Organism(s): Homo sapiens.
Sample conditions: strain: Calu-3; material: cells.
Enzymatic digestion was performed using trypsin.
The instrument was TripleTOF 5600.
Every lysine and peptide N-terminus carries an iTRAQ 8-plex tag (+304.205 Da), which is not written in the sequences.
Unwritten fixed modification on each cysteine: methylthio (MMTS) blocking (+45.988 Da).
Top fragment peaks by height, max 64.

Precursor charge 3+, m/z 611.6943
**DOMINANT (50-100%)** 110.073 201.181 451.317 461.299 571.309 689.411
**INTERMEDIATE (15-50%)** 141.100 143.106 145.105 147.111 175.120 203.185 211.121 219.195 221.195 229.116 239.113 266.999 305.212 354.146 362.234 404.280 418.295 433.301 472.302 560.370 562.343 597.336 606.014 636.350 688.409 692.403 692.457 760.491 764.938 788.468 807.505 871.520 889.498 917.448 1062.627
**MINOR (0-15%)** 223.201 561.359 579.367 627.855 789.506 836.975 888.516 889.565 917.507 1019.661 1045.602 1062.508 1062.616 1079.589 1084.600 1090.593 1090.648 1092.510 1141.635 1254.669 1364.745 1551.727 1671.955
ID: GVVEVTHDLQK
Chance of being right: 0.99
Runners-up: none close
Calculated monoisotopic mass: 1832.0617 Da
Precursor mass error: -0.4 ppm
Backbone bonds with an ion: 8 of 10
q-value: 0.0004
Species: Homo sapiens
Neutral mass: 1832.061 Da
Order not fixed by the main ion series: T6-D8
Peak annotations: 110.07 H immonium | 229.12 int VE | 239.11 int TH | 305.21 intact tag | 362.23 b1 | 433.30 a2 | 451.32 y1 | 461.30 b2 | 560.37 b3 | 562.34 y2-NH3 | 571.31 b8++ | 579.37 y2 | 606.01 parent-NH3+++ | 627.86 b9++ | 689.41 b4 | 692.46 y3 | 788.47 b5 | 871.52 b6-H2O | 1045.60 y6 | 1141.64 b8 | 1364.75 b10-H2O